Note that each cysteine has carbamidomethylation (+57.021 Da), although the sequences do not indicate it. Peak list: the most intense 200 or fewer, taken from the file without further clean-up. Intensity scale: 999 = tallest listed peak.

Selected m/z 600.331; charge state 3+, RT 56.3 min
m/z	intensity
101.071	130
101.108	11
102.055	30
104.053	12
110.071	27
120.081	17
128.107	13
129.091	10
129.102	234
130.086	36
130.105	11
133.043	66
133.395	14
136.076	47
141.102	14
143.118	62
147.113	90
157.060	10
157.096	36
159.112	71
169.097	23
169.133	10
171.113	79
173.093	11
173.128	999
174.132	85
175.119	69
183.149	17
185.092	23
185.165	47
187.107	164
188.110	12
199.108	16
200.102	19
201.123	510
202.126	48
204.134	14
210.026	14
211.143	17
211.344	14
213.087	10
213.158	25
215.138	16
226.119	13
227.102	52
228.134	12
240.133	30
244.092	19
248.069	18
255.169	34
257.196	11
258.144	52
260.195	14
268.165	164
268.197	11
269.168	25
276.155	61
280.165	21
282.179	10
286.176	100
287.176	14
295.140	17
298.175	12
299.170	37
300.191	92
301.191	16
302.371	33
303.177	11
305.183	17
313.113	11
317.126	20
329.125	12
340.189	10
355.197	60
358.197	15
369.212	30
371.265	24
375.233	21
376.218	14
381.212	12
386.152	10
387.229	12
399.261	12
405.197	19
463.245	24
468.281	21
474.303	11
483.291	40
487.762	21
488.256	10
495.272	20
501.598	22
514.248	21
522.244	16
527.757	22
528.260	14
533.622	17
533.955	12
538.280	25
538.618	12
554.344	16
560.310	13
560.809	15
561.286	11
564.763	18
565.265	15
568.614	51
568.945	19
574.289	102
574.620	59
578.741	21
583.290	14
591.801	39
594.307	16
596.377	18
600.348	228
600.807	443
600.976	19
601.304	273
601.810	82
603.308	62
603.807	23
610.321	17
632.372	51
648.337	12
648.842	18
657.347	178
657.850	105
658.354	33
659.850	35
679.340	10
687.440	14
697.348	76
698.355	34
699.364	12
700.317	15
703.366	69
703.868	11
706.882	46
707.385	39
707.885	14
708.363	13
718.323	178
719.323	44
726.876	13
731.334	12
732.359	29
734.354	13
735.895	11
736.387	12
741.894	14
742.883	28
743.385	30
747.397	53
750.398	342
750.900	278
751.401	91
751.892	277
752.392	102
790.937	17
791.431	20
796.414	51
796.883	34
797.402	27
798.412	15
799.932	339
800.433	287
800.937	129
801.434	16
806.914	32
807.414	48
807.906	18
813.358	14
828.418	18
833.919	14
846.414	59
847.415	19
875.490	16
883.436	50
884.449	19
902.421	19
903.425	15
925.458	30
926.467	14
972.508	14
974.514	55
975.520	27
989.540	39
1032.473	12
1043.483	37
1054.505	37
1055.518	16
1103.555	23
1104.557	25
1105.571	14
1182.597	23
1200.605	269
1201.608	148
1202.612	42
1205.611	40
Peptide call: SLVSVLPEKKPSEEEK, probability 0.99
Molecular formula: C79H135N19O28
Monoisotopic mass: 1797.9724 Da
Explained intensity: 58%
Bonds covered: 12 of 15
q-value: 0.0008
Source protein: Protein piccolo (Pclo, Q9QYX7)
Location: 1138-1153
Organism: Mus musculus
Neutral mass: 1797.971 Da
Order taken from the database: S1-L2, P11-E13
Ion assignments:
- y1, 147.11
- y2, 276.16
- y3, 405.20
- y6, 718.32
- y7, 846.41
- y8, 974.51
- y8++, 487.76
- y9, 1103.56
- y10, 1200.61
- y11++, 657.35
- y12++, 706.88
- y13++, 750.40
- y14++, 799.93
- y14+++, 533.62
- b2, 201.12
- b3, 300.19
- y1-H2O, 129.10
- y1-NH3, 130.09
- y2-H2O, 258.14
- y6-H2O, 700.32
- y10-H2O, 1182.60
- y10-H2O++, 591.80
- y11-NH3++, 648.84
- b3-H2O, 282.18
- b4-H2O, 369.21
- b5-H2O, 468.28
- a2, 173.13
- int PS-CO, 157.10
- int VS-CO, 159.11
- int VS-H2O, 169.10
- int LP-CO, 183.15
- int PS, 185.09
- int LV-CO, 185.17
- int VS, 187.11
- int PE-CO, 199.11
- int LP, 211.14
- int LV, 213.16
- int PE, 227.10
- int KK, 257.20
- int VSV-H2O, 268.17
- int VSV, 286.18
- int LPE, 340.19
- int PEK, 355.20
- int LVSV, 399.26
- int PEKK, 483.29
- immonium K, 101.11
- immonium E, 102.06
- y1-H2O M+1, 130.11
- a2 M+1, 174.13
- int VS M+1, 188.11
- b2 M+1, 202.13
- int VSV-H2O M+1, 269.17
- int VSV M+1, 287.18
- b3 M+1, 301.19
- y8++ M+1, 488.26
- y14+++ M+1, 533.96
- y11++ M+1, 657.85
- y11++ M+2, 658.35
- y12++ M+1, 707.39
- y12++ M+2, 707.89
- y6 M+1, 719.32
- y13++ M+1, 750.90
- y13++ M+2, 751.40
- y14++ M+1, 800.43
- y14++ M+2, 800.94
- y14++ M+3, 801.43
- y7 M+1, 847.42
- y8 M+1, 975.52
- y10 M+1, 1201.61
- y10 M+2, 1202.61
Looks chimeric with: VAQPSITDNKDGTVTVR [z=3] - b2 171.11, y1 175.12, b3 299.17, y3 375.23, y4 474.30, y6 632.37, y7 747.40, y8 875.49, b9 926.47, y9 989.54, y10 1104.56, y11 1205.61

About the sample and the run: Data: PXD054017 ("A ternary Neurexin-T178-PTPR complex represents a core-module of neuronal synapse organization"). Species listed for the study: Mus musculus and Rattus norvegicus. Conditions of this sample: material: brain membrane fraction; treatment: none (input membranes); method: Q Exactive HF-X, HCD top25. Protease used: trypsin. Fragmentation: HCD.